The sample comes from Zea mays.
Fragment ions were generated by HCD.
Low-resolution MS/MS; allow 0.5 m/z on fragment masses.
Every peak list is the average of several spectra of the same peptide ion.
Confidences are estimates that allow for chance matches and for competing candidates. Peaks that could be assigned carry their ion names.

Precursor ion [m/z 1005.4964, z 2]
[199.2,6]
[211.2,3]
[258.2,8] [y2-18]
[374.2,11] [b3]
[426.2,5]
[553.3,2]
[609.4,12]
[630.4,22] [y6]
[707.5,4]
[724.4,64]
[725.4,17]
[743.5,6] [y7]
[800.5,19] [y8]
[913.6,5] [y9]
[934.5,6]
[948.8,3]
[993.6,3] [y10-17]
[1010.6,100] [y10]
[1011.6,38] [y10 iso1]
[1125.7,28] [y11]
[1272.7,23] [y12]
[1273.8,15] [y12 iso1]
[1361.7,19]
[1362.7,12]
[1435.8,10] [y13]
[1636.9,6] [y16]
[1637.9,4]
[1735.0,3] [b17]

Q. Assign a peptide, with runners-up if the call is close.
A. LYPGGSYFDPLGLAADPEK
Confidence: near certain, 98%

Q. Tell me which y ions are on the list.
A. y6, y7, y8, y9, y10, y11, y12, y13 and y16.

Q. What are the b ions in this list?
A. b3 and b17.